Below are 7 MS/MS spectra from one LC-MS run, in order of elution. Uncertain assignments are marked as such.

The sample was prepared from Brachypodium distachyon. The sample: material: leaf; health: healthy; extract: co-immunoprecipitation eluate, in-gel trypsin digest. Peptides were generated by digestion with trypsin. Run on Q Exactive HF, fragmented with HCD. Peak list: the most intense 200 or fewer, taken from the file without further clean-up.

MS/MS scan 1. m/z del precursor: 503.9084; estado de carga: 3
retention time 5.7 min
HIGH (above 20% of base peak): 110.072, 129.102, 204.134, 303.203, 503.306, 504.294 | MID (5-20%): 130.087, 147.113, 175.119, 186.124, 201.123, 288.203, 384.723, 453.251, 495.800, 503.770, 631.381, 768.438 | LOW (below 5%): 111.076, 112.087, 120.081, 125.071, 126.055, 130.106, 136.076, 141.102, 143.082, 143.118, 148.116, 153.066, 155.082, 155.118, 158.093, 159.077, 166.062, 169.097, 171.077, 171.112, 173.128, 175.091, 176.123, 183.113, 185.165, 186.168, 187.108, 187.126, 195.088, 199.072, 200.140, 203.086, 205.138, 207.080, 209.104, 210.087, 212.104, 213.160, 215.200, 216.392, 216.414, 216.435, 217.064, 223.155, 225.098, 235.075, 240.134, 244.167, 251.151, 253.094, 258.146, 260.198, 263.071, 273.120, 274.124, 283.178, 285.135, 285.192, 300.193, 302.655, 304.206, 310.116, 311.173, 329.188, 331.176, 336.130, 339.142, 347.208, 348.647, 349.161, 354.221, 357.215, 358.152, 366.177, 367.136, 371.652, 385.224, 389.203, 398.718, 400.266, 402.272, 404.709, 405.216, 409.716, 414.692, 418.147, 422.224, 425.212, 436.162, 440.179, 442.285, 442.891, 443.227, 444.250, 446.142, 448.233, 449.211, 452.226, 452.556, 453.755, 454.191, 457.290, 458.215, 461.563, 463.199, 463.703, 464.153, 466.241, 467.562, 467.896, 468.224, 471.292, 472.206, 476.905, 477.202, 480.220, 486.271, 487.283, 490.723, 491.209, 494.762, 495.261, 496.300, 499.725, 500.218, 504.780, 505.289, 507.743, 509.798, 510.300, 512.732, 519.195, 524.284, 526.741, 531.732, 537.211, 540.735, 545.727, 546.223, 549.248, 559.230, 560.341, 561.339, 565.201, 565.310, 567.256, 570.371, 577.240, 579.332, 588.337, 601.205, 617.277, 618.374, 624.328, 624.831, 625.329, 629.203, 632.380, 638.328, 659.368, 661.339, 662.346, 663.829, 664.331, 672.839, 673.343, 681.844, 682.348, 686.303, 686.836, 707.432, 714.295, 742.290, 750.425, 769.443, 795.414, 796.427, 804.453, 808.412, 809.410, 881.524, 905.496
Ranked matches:
  M(+15.99)S(+27.99)GGDHIHAGTVVGK (0.70)
  none of these (0.30)
Identified fragments:
110.072 → imm(H)
111.076 → imm(H) isotope
129.102 → y1-18
130.087 → y1-17
130.106 → y1-18 isotope
147.113 → y1
148.116 → y1 isotope
186.124 → y2-18
187.108 → y2-17
187.126 → y2-18 isotope
199.072 → b2-64
204.134 → y2
205.138 → y2 isotope
235.075 → a2
240.134 → int. GTV-18
258.146 → int. GTV
263.071 → b2
285.192 → y3-18
300.193 → int. TVV
303.203 → y3
304.206 → y3 isotope
310.116 → int. GDH
357.215 → int. GTVV
366.177 → int. DHI
367.136 → int. GGDH
384.723 → y8^2+
385.224 → y8^2+ isotope
402.272 → y4
440.179 → b8^2+
509.798 → y10^2+
510.300 → y10^2+ isotope
545.727 → b11-18^2+
546.223 → b11-18^2+ isotope
560.341 → y6
561.339 → y6 isotope
565.201 → b6-64
601.205 → a6
624.328 → y13^2+
624.831 → y13^2+ isotope
625.329 → y13^2+ 2nd isotope
629.203 → b6
631.381 → y7
632.380 → y7 isotope
672.839 → y14-18^2+
673.343 → y14-18^2+ isotope
681.844 → y14^2+
682.348 → y14^2+ isotope
742.290 → b7
750.425 → y8-18
768.438 → y8
769.443 → y8 isotope
881.524 → y9

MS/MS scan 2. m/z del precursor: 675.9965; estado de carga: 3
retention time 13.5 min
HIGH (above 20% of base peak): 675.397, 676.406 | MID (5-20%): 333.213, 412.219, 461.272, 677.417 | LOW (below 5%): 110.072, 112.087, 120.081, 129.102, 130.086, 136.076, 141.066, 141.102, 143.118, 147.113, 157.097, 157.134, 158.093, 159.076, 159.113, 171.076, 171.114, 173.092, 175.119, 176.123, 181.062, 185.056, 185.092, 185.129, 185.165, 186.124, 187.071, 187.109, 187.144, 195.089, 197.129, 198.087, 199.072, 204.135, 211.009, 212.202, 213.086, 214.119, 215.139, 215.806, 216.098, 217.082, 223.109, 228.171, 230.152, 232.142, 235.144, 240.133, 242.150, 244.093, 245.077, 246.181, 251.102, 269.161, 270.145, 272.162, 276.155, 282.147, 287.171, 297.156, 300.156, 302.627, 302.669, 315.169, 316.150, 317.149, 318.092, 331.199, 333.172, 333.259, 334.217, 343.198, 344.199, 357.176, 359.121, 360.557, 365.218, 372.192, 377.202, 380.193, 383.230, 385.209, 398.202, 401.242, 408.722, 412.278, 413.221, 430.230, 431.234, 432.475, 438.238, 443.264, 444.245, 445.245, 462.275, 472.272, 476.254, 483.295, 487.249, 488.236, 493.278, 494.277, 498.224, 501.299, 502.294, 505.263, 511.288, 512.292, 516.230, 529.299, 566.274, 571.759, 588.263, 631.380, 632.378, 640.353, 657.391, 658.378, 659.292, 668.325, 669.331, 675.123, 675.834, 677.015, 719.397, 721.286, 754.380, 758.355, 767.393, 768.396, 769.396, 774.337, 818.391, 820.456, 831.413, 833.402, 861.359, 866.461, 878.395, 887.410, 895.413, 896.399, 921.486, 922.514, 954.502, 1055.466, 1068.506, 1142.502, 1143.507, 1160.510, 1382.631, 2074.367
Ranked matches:
  DAIDTKN(+0.98)QADSVVYQTEK (0.50)
  DAIDTKNQ(+0.98)ADSVVYQTEK (0.45)
The doubt is over which residue is modified.
Protein: Uncharacterized protein (LOC100842588, I1ITD0)
Identified fragments (best match):
129.102 → y1-18
130.086 → y1-17
136.076 → imm(Y)
147.113 → y1
159.076 → a2
187.071 → b2
272.162 → a3
276.155 → y2
282.147 → b3-18
300.156 → b3
377.202 → y3
487.249 → y4-18
488.236 → y4-17
498.224 → b5-18
505.263 → y4
516.230 → b5
668.325 → y5
669.331 → y5 isotope
767.393 → y6
768.396 → y6 isotope
769.396 → y6 2nd isotope
866.461 → y7
887.410 → b8
1055.466 → b10-18
1142.502 → b11-18
1143.507 → b11-18 isotope
1160.510 → b11
1382.631 → y12

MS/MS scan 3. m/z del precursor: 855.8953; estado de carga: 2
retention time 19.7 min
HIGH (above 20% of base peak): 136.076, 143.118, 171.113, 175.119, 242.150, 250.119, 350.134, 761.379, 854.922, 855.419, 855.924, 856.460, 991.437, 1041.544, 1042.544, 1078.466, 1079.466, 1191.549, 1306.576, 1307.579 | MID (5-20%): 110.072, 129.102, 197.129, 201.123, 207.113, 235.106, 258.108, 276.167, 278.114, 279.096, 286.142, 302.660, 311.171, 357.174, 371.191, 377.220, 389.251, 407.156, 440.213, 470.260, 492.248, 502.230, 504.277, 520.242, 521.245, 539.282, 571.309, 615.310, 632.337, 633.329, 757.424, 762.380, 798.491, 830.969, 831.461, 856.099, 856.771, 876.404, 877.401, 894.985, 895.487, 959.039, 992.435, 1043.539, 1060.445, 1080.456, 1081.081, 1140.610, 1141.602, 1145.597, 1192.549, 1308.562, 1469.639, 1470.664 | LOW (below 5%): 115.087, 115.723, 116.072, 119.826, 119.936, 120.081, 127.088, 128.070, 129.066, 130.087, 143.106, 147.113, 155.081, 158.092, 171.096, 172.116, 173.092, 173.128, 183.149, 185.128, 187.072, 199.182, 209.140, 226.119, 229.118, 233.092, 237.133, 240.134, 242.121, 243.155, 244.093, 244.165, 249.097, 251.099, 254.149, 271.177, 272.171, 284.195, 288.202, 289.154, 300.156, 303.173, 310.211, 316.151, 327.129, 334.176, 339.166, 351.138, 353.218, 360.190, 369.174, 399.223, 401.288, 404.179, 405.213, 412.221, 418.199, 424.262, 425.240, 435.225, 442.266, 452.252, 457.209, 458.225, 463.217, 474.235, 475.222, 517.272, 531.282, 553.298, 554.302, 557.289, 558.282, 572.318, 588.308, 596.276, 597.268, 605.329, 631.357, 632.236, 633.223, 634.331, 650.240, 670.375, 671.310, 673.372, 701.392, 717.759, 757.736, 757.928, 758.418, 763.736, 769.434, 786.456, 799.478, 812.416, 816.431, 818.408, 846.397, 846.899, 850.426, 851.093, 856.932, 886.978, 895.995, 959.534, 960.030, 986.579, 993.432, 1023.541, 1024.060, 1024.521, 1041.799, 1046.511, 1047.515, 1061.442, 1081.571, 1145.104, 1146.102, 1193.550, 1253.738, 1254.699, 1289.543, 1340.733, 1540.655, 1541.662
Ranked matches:
  GLAYDISDDQ(+0.98)QDITR (0.98)
Intensity explained: 50%
Identified fragments:
136.076 → imm(Y)
143.118 → a2
158.092 → y1-17
171.113 → b2
172.116 → b2 isotope
173.128 → int. IS-28
175.119 → y1
185.128 → int. LA
201.123 → int. IS
207.113 → int. AY-28
229.118 → int. DI
235.106 → int. AY
242.150 → b3
243.155 → b3 isotope
244.093 → int. QD
258.108 → int. Q(+0.98)Q
276.167 → y2
279.096 → int. YD
316.151 → int. DIS
350.134 → int. AYD
351.138 → int. AYD isotope
357.174 → int. QDI
377.220 → a4
389.251 → y3
405.213 → b4
458.225 → int. QDIT
463.217 → int. LAYD
492.248 → a5
502.230 → b5-18
504.277 → y4
520.242 → b5
521.245 → b5 isotope
596.276 → y10^2+
605.329 → a6
615.310 → b6-18
632.337 → y5
633.329 → b6
634.331 → b6 isotope
761.379 → y6
762.380 → y6 isotope
876.404 → y7
877.401 → y7 isotope
991.437 → y8
992.435 → y8 isotope
993.432 → y8 2nd isotope
1060.445 → y9-18
1061.442 → y9-18 isotope
1078.466 → y9
1079.466 → y9 isotope
1191.549 → y10
1192.549 → y10 isotope
1193.550 → y10 2nd isotope
1289.543 → y11-17
1306.576 → y11
1307.579 → y11 isotope
1469.639 → y12

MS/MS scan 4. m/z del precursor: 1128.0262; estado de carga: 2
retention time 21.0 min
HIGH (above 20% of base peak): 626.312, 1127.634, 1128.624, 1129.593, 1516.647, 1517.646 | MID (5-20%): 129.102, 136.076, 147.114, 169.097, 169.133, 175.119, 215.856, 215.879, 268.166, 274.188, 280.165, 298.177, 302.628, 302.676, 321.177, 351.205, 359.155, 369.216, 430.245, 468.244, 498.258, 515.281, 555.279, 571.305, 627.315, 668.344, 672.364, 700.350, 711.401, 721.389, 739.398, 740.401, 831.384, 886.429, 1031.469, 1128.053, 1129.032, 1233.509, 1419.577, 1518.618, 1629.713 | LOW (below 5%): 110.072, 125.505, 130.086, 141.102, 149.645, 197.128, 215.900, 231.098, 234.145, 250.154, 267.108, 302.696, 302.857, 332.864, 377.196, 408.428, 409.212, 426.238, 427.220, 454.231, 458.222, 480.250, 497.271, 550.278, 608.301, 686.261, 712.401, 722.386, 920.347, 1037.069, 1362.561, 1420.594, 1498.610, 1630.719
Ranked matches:
  APVTQ(+0.98)QLPGESDAEYAEFSSK (0.65)
  APVTQQ(+0.98)LPGESDAEYAEFSSK (0.30)
The doubt is over which residue is modified.
Protein: NAD-dependent epimerase/dehydratase domain-containing protein (LOC100821428, I1IIN2)
Identified fragments (best match):
129.102 → y1-18
130.086 → y1-17
136.076 → imm(Y)
141.102 → a2
147.114 → y1
169.097 → b2
169.133 → int. PV-28
197.128 → int. PV
231.098 → int. TQ(+0.98)
234.145 → y2
250.154 → b3-18
268.166 → b3
280.165 → int. PVT-18
298.177 → int. PVT
321.177 → y3
351.205 → b4-18
359.155 → int. TQ(+0.98)Q
369.216 → b4
427.220 → int. PVTQ(+0.98)
458.222 → int. VTQ(+0.98)Q
468.244 → y4
480.250 → b5-18
498.258 → b5
555.279 → int. PVTQ(+0.98)Q
608.301 → b6-18
626.312 → b6
627.315 → b6 isotope
711.401 → a7
712.401 → a7 isotope
721.389 → b7-18
722.386 → b7-18 isotope
739.398 → b7
740.401 → b7 isotope
831.384 → y7
1031.469 → y9
1233.509 → y11
1362.561 → y12
1419.577 → y13
1498.610 → y14-18
1516.647 → y14
1517.646 → y14 isotope
1629.713 → y15
1630.719 → y15 isotope

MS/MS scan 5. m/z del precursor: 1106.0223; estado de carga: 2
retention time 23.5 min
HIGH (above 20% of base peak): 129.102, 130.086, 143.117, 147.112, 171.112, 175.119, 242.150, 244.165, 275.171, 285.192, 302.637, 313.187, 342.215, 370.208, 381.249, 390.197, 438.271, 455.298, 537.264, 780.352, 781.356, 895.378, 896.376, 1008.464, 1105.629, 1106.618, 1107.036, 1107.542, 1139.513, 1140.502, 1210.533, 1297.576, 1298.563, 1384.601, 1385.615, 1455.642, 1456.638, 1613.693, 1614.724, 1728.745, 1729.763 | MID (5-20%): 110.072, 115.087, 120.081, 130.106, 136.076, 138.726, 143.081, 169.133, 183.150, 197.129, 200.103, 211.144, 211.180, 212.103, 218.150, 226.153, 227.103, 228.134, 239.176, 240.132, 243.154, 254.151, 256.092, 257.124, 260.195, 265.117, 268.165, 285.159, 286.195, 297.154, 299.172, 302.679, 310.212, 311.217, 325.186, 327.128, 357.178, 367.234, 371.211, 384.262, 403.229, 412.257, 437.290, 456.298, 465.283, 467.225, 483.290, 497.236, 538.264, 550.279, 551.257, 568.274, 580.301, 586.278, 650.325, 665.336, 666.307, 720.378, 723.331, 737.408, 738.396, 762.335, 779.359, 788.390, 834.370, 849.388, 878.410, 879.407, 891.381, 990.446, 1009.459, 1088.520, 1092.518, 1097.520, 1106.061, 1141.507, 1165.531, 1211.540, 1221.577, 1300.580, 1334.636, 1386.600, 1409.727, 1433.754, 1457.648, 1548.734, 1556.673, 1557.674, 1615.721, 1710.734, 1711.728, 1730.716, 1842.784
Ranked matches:
  GLAAGLN(+0.98)GTASSAMIDGGEFDGAK (0.85)
  none of these (0.15)
Intensity explained: 57%
Protein: NADPH-protochlorophyllide oxidoreductase (LOC100821409, I1IEN1)
Identified fragments:
115.087 → int. AA-28
120.081 → imm(F)
129.102 → y1-18
130.086 → y1-17
130.106 → y1-18 isotope
143.081 → int. AA
143.117 → a2
147.112 → y1
171.112 → b2
200.103 → int. AAG
218.150 → y2
242.150 → b3
243.154 → b3 isotope
275.171 → y3
285.192 → a4
286.195 → a4 isotope
313.187 → b4
342.215 → a5
357.178 → int. AGLN(+0.98)
370.208 → b5
371.211 → b5 isotope
390.197 → y4
455.298 → a6
456.298 → a6 isotope
465.283 → b6-18
483.290 → b6
537.264 → y5
538.264 → y5 isotope
666.307 → y6
723.331 → y7
762.335 → y8-18
780.352 → y8
781.356 → y8 isotope
895.378 → y9
896.376 → y9 isotope
990.446 → y10-18
1008.464 → y10
1009.459 → y10 isotope
1139.513 → y11
1210.533 → y12
1211.540 → y12 isotope
1297.576 → y13
1384.601 → y14
1385.615 → y14 isotope
1455.642 → y15
1456.638 → y15 isotope
1457.648 → y15 2nd isotope
1556.673 → y16
1557.674 → y16 isotope
1710.734 → y18-18
1711.728 → y18-18 isotope
1728.745 → y18
1729.763 → y18 isotope

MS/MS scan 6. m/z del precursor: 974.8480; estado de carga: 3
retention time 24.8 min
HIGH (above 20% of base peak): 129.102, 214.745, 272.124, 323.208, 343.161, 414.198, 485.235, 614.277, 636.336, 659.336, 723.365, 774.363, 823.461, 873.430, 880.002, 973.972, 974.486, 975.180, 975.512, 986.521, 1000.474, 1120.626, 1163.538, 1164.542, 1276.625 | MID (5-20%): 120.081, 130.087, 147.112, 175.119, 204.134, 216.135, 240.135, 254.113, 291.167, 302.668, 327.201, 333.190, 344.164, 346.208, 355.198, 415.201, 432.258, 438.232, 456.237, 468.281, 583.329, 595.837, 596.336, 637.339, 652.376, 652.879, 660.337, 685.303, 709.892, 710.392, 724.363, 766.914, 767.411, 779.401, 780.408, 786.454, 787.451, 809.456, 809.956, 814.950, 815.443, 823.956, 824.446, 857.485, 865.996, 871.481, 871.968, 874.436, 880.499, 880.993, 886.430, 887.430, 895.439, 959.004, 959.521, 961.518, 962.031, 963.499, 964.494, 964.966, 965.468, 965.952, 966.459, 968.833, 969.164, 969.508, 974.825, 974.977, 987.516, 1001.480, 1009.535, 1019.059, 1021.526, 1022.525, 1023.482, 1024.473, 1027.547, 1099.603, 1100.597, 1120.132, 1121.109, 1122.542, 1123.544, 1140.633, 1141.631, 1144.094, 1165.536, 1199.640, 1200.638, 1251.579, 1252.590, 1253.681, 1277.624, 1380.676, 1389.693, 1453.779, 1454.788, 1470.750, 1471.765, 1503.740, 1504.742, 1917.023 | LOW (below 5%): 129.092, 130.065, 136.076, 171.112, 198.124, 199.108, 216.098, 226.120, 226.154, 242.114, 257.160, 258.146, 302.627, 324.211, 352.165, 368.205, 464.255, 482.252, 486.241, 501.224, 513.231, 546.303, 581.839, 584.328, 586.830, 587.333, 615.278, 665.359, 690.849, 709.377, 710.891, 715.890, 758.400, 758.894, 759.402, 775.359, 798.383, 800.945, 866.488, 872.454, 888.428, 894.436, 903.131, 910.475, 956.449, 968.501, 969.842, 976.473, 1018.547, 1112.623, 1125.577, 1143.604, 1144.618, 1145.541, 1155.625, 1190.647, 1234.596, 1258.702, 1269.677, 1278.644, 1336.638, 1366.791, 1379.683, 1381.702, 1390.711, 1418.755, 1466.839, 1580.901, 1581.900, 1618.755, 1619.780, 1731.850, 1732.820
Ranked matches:
  KSPNRPPADKVLDNLIYNYSPTFSGK picked at isotope +1 (0.99)
Intensity explained: 36%
Protein: folate gamma-glutamyl hydrolase (LOC100828890, A0A2K2D9F9)
Identified fragments:
120.081 → imm(F)
129.102 → y1-18
130.087 → y1-17
136.076 → imm(Y)
147.112 → y1
198.124 → b2-18
199.108 → b2-17
204.134 → y2
216.135 → b2
291.167 → y3
343.161 → int. LDN
344.164 → int. LDN isotope
368.205 → int. PNR
438.232 → y4
482.252 → b9^2+
546.303 → b10^2+
583.329 → b5
584.328 → b5 isotope
586.830 → b11-18^2+
587.333 → b11-18^2+ isotope
595.837 → b11^2+
596.336 → b11^2+ isotope
636.336 → y6
637.339 → y6 isotope
652.376 → b12^2+
652.879 → b12^2+ isotope
709.892 → b13^2+
710.392 → b13^2+ isotope
710.891 → b13^2+ 2nd isotope
723.365 → y7
724.363 → y7 isotope
758.400 → b14-17^2+
766.914 → b14^2+
767.411 → b14^2+ isotope
814.950 → b15-17^2+
823.461 → b15^2+
823.956 → b15^2+ isotope
871.481 → b16-17^2+
880.002 → b16^2+
880.499 → b16^2+ isotope
880.993 → b16^2+ 2nd isotope
886.430 → y8
887.430 → y8 isotope
888.428 → y8 2nd isotope
961.518 → b17^2+
963.499 → b9
964.494 → b9 isotope
968.501 → p-18^3+
968.833 → p-18^3+ isotope
969.164 → p-18^3+ 2nd isotope
1000.474 → y9
1001.480 → y9 isotope
1009.535 → b18-18^2+
1018.547 → b18^2+
1143.604 → b20^2+
1145.541 → y10-18
1163.538 → y10
1164.542 → y10 isotope
1165.536 → y10 2nd isotope
1190.647 → b11
1276.625 → y11
1277.624 → y11 isotope
1379.683 → b25-17^2+
1389.693 → y12
1418.755 → b13
1503.740 → y13
1504.742 → y13 isotope
1618.755 → y14
1731.850 → y15

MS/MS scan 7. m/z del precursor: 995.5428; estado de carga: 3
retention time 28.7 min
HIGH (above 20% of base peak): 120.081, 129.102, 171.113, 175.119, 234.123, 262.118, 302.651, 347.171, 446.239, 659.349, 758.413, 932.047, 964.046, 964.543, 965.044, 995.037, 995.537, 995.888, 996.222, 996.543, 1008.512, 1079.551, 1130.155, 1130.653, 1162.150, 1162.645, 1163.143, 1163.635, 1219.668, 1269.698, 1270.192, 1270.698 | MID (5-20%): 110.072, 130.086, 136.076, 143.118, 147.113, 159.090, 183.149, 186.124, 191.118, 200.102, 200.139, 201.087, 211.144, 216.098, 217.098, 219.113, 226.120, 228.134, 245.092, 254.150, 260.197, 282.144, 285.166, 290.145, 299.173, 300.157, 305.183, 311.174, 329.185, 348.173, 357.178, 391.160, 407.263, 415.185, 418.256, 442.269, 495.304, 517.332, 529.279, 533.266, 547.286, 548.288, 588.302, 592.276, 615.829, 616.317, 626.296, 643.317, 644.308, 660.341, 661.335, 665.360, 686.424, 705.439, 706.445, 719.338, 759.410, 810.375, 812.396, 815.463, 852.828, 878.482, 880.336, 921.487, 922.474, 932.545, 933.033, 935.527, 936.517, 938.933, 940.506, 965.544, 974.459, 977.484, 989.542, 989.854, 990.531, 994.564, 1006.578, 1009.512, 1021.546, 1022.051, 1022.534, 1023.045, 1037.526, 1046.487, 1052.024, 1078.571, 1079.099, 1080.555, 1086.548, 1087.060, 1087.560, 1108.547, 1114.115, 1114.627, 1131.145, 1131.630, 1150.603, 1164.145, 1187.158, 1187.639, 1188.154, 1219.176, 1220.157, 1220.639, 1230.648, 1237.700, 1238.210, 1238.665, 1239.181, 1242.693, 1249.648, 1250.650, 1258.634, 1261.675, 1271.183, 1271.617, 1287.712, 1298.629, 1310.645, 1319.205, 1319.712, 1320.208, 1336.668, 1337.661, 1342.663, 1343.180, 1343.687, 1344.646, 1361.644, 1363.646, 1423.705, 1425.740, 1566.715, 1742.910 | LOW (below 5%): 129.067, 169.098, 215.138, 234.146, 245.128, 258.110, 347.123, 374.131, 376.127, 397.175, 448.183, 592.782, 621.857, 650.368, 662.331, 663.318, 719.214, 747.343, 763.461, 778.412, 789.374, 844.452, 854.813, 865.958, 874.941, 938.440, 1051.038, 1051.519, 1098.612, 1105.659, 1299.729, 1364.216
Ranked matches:
  FAQVTNPAIDPLREGLVM(+15.99)SLEVNIGKR picked at isotope +1 (0.90)
Intensity explained: 34%
Protein: glutamate synthase (ferredoxin) (LOC100827937, I1GRK9)
Identified fragments:
120.081 → imm(F)
175.119 → y1
191.118 → a2
219.113 → b2
299.173 → int. AQV
300.157 → int. AID
311.174 → int. QVT-18
329.185 → int. QVT
347.171 → b3
348.173 → b3 isotope
446.239 → b4
529.279 → b5-18
547.286 → b5
548.288 → b5 isotope
643.317 → b6-18
644.308 → b6-17
661.335 → b6
686.424 → y6
812.396 → b8-17
815.463 → y7
932.047 → y17-64^2+
932.545 → y17-64^2+ isotope
964.046 → y17^2+
964.543 → y17^2+ isotope
965.044 → y17^2+ 2nd isotope
965.544 → y17^2+ 3rd isotope
989.542 → p-17^3+
1021.546 → y18^2+
1022.051 → y18^2+ isotope
1162.150 → y21^2+
1162.645 → y21^2+ isotope
1163.143 → y21^2+ 2nd isotope
1163.635 → y21^2+ 3rd isotope
1187.158 → y22-64^2+
1219.176 → y22^2+
1219.668 → y22^2+ isotope
1249.648 → b12-18
1250.650 → b12-17
1261.675 → y11
1269.698 → y23^2+
1270.192 → y23^2+ isotope
1270.698 → y23^2+ 2nd isotope
1319.205 → y24^2+
1319.712 → y24^2+ isotope
1320.208 → y24^2+ 2nd isotope